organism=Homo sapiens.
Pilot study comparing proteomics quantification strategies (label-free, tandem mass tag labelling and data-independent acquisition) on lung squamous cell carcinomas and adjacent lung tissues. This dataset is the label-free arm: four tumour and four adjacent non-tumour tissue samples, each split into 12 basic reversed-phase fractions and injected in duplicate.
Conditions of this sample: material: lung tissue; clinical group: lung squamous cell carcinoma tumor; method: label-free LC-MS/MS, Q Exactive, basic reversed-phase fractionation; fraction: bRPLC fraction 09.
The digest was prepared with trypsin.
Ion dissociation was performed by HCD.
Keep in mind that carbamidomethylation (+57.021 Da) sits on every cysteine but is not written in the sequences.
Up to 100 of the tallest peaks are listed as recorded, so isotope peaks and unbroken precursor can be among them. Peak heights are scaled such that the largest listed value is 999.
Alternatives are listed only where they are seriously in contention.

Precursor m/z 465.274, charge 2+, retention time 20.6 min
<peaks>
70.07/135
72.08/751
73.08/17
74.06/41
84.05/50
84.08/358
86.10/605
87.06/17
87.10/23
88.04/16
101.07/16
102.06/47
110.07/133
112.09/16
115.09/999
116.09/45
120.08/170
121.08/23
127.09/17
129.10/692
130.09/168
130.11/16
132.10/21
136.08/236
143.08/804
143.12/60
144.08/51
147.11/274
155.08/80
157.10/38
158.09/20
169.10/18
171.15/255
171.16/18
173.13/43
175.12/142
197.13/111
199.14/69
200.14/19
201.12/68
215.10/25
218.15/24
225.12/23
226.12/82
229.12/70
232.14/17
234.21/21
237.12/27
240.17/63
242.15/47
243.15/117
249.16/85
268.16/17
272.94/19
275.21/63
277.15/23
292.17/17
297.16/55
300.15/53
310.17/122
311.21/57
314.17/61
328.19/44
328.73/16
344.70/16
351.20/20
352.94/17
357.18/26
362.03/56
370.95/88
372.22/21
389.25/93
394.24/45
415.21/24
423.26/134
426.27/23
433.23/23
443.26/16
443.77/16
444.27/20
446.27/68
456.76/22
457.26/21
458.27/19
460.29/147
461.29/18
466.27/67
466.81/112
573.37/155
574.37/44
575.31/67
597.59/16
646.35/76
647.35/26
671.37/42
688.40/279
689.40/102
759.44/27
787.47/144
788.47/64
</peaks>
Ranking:
  [+43.0058]-VVDLANKK (prob. 99%)
Modified residues: carbamylation on the N-terminus
Molecular formula: C40H72N12O13
Calculated mass: 928.5342 Da
Share of listed intensity explained: 66%
Bonds covered: 7 of 7
Protein match: Epithelial splicing regulatory protein 1 (ESRP1, Q6NXG1)
Location: 37-44
Order taken from the database: none
Peaks accounted for:
ion	m/z
immonium V	72.08
immonium V isotope	73.08
immonium K-NH3	84.08
immonium L/I	86.10
immonium N	87.06
immonium L/I isotope	87.10
immonium D	88.04
a1	115.09
a1 isotope	116.09
y1-H2O	129.10
y1-NH3	130.09
y1-H2O isotope	130.11
b1	143.08
b1 isotope	144.08
y1	147.11
int(DL-CO)	201.12
int(VD)	215.10
int(DL)	229.12
b2	242.15
int(NK)	243.15
y2	275.21
int(DLA)	300.15
int(VDL)	328.19
y6++	344.70
b3	357.18
y3-NH3	372.22
y3	389.25
y7++	394.24
y4-NH3	443.26
p-NH3++	456.76
p-NH3++ isotope	457.26
y4	460.29
y4 isotope	461.29
y5	573.37
y5 isotope	574.37
y6-NH3	671.37
y6	688.40
y6 isotope	689.40
y7	787.47
y7 isotope	788.47